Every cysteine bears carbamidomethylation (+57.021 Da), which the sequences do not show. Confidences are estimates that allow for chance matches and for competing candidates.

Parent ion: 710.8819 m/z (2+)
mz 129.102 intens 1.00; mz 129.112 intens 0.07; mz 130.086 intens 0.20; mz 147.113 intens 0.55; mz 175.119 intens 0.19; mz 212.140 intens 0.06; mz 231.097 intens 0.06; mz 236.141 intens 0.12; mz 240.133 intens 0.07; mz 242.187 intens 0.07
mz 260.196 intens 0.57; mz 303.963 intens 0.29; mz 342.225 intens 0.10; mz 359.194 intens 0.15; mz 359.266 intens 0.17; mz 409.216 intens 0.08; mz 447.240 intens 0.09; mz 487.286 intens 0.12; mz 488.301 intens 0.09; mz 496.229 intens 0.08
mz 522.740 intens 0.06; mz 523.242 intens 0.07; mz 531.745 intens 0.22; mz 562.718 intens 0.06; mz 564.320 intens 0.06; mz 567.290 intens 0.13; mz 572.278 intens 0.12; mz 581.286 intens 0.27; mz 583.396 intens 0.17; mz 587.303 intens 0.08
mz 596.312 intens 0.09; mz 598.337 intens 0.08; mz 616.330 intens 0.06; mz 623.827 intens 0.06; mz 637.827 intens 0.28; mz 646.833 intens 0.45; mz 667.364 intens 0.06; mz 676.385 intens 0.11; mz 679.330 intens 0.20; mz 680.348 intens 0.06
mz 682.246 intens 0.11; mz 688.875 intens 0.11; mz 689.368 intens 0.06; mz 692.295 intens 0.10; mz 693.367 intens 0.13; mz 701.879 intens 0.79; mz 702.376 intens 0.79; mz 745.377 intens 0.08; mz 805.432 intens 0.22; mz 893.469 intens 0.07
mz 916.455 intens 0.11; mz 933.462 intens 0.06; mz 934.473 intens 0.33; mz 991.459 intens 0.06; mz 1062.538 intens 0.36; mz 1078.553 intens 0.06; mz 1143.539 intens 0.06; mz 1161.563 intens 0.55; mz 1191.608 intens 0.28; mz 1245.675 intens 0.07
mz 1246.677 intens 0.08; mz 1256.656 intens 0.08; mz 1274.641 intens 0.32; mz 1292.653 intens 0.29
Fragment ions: y1-H2O at 129.102, y1-NH3 at 130.086, y1 at 147.113, b2-H2O at 212.140, int. TE at 231.097, y2-H2O at 242.187, y2 at 260.196, b3 at 359.194, y3 at 359.266, b4 at 487.286, b9-H2O(2+) at 522.740, b9-NH3(2+) at 523.242, b9(2+) at 531.745, b10-H2O(2+) at 572.278, b10(2+) at 581.286, y10-H2O(2+) at 587.303, y10(2+) at 596.312, b5 at 616.330, b11(2+) at 637.827, y11(2+) at 646.833, y6 at 676.385, precursor-H2O(2+) at 701.879, precursor-H2O(2+) M+1 at 702.376, b6 at 745.377, y7 at 805.432, y8-H2O at 916.455, b8 at 933.462, y8 at 934.473, b10-H2O at 1143.539, b10 at 1161.563, y10 at 1191.608, b11 at 1274.641, y11 at 1292.653
Top candidate: KTEKEESTEVLK (prob. 0.99)
Mass error: +2.5 ppm
Share of listed intensity explained: 72%
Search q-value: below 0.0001
Species: Homo sapiens
Observed mass: 1419.749 Da

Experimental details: Organism of origin: Homo sapiens. The sample: run type: blank. Peptides were generated by digestion with trypsin. Instrument used: Q Exactive HF. Fragmentation used: HCD.